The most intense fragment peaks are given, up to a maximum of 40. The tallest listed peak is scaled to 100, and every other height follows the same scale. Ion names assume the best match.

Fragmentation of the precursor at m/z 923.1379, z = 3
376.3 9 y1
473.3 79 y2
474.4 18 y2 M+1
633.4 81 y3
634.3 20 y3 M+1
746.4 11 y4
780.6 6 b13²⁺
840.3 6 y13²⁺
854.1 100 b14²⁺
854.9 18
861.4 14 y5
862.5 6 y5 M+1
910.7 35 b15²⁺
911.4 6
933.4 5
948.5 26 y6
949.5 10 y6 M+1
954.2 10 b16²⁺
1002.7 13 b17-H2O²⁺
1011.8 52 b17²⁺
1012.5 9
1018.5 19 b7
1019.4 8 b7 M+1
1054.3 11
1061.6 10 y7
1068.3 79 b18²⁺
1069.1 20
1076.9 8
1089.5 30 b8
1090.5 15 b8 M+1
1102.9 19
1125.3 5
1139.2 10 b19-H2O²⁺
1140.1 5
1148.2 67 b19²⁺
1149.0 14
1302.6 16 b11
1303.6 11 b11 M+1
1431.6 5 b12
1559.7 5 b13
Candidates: {"[TMT6plex]-ALNC[Carbamidomethyl]C[Carbamidomethyl]GLAGGVEQFISDIC[Carbamidomethyl]PK[TMT6plex]": "99%"}
Mods: a TMT 6/10/11-plex tag on the N-terminus, carbamidomethylation on C4, carbamidomethylation on C5, carbamidomethylation on C19 and a TMT 6/10/11-plex tag on K21
Monoisotopic mass: 2766.3909 Da
Precursor error: +0.4 ppm
Matched intensity: 87%
Backbone bonds with an ion: 12 of 20
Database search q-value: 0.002
From protein: CD9 antigen (CD9, P21926)
Organism: Homo sapiens
Cleavage: one end was not made by the enzyme
Residues the ladder does not order: A1-L7, G9-V11

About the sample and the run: Biological source: Homo sapiens. Experimental condition: fraction: 17. The peptides come from proteins digested with trypsin. Mass spectrometer Orbitrap Fusion Lumos, fragmentation CID. Expect fragment mass errors of up to 0.5 m/z.